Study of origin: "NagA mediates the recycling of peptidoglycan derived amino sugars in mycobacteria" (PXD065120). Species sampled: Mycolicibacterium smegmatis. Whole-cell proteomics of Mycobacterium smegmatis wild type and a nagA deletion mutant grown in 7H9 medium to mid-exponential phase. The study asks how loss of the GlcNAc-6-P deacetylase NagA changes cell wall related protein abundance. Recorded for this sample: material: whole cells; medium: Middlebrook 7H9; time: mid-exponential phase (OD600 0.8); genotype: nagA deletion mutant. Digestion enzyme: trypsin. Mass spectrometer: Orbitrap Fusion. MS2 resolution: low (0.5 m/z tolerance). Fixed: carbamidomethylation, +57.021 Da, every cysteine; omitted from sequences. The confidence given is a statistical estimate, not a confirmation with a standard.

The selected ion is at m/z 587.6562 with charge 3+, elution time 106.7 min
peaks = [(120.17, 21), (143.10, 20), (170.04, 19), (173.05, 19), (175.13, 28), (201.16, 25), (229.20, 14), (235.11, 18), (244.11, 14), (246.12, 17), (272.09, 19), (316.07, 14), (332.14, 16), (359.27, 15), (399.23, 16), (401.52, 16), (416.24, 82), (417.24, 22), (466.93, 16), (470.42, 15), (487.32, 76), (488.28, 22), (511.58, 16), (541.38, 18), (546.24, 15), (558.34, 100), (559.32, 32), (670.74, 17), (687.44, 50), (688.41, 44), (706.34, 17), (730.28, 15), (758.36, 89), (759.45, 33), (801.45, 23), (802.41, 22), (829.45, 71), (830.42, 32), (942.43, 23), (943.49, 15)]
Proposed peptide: FSDLAATLLAAEAAGLAR
Probability: 99%
PTMs: none; Molecular formula: C78H129N21O25; Monoisotopic mass: 1759.9468 Da; Explained intensity: 73%; Order not fixed by the main ion series: F1-S2, D3-T7
Peak identities:
175.13 y1
246.12 y2
359.27 y3
416.24 y4
487.32 y5
244.11 y5^2
558.34 y6
687.44 y7
829.45 y9
942.43 y10
235.11 b2
706.34 b7
466.93 b9^2
229.20 y2-NH3
399.23 y4-NH3
541.38 y6-NH3
332.14 b3-H2O
801.45 b8-H2O
758.36 y8 or b16^2
120.17 F immonium
417.24 y4 isotope
488.28 y5 isotope
559.32 y6 isotope
830.42 y9 isotope
943.49 y10 isotope